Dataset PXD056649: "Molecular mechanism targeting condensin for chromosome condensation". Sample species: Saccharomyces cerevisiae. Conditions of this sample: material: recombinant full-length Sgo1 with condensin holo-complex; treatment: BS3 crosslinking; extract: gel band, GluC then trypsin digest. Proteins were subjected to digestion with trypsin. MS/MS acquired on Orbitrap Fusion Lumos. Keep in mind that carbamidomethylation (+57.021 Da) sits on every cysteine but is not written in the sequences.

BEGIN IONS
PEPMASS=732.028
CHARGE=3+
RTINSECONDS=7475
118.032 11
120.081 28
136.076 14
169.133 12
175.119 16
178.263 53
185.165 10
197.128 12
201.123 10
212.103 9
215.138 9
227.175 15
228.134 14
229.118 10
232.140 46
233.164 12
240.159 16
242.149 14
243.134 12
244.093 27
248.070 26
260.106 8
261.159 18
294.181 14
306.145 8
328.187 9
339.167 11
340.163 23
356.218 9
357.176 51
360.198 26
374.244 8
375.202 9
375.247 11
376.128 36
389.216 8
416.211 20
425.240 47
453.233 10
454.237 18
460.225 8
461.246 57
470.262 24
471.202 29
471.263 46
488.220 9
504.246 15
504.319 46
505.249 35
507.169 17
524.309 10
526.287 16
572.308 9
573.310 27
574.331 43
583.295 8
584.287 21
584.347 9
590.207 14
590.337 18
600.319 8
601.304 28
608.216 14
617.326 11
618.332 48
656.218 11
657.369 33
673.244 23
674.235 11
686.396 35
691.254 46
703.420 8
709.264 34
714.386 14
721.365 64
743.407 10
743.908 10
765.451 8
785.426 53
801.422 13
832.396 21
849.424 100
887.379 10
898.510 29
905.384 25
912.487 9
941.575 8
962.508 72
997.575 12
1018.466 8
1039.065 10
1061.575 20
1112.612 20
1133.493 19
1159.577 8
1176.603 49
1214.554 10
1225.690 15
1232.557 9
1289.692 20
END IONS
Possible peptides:
* SCQMTTPVIDVIQM(ox)LTQGR (99%)
Modifications: oxidation on M14
Formula: C90H156N26O31S3
Monoisotopic mass: 2193.0592 Da
Bond coverage: 16 of 18
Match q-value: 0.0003
From protein: 5'-AMP-activated protein kinase subunit gamma (SNF4, P12904)
Observed mass: 2193.062 Da
Fragment annotation:
849.424 y7
962.508 y8
721.365 y6
461.246 y4
785.426 y14-NH3^2
1176.603 y10
425.240 int PVID
232.140 y2
691.254 b6-H2O
574.331 y5
376.128 b3
709.264 b6
657.369 y6-CH4SO
898.510 y8-CH4SO
360.198 y3
248.070 b2
905.384 b8
832.396 y7-NH3
1289.692 y11
416.211 y7-H2O^2
1112.612 y10-CH4SO
1061.575 y9
1133.493 b10
507.169 b4
175.119 y1
1225.690 y11-CH4SO
242.149 int IQ
608.216 b5
590.207 b5-H2O
169.133 int PV-CO
997.575 y9-CH4SO
197.128 int PV
524.309 int PVIDV
743.908 y13^2 M+1
743.407 y13^2
201.123 int ID-CO
1214.554 b11-H2O
229.118 int ID
887.379 b8-H2O
215.138 int LT
1232.557 b11
328.187 int VID
1018.466 b9
260.106 int QM
1159.577 y10-NH3